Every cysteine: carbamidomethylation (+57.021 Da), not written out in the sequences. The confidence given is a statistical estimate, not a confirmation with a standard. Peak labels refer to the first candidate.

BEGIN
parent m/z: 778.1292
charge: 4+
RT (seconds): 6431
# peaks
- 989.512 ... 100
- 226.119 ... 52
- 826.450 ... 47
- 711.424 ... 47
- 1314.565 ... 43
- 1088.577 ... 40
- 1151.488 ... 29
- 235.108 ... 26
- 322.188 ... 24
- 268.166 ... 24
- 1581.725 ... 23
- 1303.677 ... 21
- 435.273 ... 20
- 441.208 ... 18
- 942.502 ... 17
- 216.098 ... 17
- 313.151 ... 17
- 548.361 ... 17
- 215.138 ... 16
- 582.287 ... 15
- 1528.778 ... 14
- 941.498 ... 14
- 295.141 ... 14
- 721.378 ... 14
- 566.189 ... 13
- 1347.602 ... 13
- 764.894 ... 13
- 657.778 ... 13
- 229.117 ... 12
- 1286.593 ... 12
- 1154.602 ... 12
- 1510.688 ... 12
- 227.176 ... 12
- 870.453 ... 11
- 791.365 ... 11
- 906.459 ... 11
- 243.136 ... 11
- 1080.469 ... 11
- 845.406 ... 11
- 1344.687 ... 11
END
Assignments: internal-QS 216.098; internal-PQ 226.119; internal-IL 227.176; b2 235.108; internal-PVA 268.166; internal-PQS-H2O 295.141; internal-PQS 313.151; y2 322.188; y3 435.273; internal-PQSQ 441.208; y4 548.361; b11^2+ 657.778; y5 711.424; y12^2+ 764.894; b14^2+ 791.365; y6 826.450; y22^3+ 906.459; y7 989.512; y8 1088.577; b10 1151.488; y10 1303.677; b11 1314.565; b13 1510.688; y12 1528.778; b14 1581.725
Peptide matches:
* SFGTEDRETQYPVAPQSQVYDYILFR 99%
PTMs: none
Chemical formula: C141H205N35O45
Calculated mass: 3108.4829 Da
Bonds covered: 14 of 25
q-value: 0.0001
Residues whose order the peaks leave open: S1-F2, G3-T4, E5-Q10, P12-V13, P15-Q16, S17-Q18, F25-R26

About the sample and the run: Organism(s): Bombyx mori. Sample conditions: material: whole animal; time: egg, freshly laid (white); stage: egg. Protein digestion was performed with trypsin. Fragmentation: HCD; instrument: Orbitrap Exploris 480.